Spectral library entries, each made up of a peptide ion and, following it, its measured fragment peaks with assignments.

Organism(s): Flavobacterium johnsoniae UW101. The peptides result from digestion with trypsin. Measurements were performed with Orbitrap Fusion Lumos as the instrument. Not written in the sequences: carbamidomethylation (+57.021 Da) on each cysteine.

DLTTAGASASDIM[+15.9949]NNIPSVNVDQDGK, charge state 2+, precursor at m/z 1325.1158
1058.507   100 "y10+"
775.355   27 "y7+"
562.245   19 "y5+"
612.297   13 "b7-H2O+"
1040.497   11 "y10-H2O+"
447.218   10 "y4+"
855.383   9
1171.588   8 "y11+"
319.160   8 "y3+"
661.314   7 "y6+"
594.286   6
874.423   5 "y8+"
430.192   5 "y4-NH3+"
489.212   5 "int(IM[+15.9949]NN)"
961.456   5 "y9+"
178.220   5
1399.669   5 "y13+"
497.270   4 "int(PSVNV)"
413.202   4 "b4-H2O+"
398.201   4 "int(PSVN)"
204.133   4 "y2+"
740.353   4
229.117   4 "b2+"
484.238   4 "b5-H2O+"
737.063   3
201.123   3 "a2+"
804.351   3
1482.728   3
1240.242   3
759.331   3
741.368   3
185.091   3 "int(PS)"
699.323   3 "b8-H2O+"
502.246   3 "b5+"
486.302   3
1128.732   3
455.745   3
972.412   3
312.156   3 "b3-H2O+"
214.721   2
Estimated confidence: 99%

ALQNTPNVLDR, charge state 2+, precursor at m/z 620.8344
713.391   100 "y6+"
928.481   67 "y8+"
157.133   39 "a2+"
814.438   25 "y7+"
175.118   25 "y1+"
519.769   21 "y9-H2O++"
1039.515   18 "y9-NH3+"
1056.537   18 "y9+"
403.229   17 "y3+"
741.422   16
911.459   16 "y8-NH3+"
185.128   15 "b2+"
910.472   13 "y8-H2O+"
243.108   12 "int(QN)"
511.257   12
357.200   11 "y6++"
1022.491   9
290.145   9 "y2+"
226.081   8
327.129   7
313.187   7 "b3+"
571.318   6
398.718   6 "y7-H2O++"
528.276   6 "b5+"
897.509   5
120.080   5
242.149   5 "int(LQ)"
616.337   5 "y5+"
502.293   5 "y4+"
510.763   5
1038.527   5 "y9-H2O+"
309.118   4
637.290   4
344.155   4 "int(QNT)"
796.423   4 "y7-H2O+"
770.413   4
198.086   4
212.102   4 "int(PN)"
407.722   4 "y7++"
343.208   4
Estimated confidence: 99%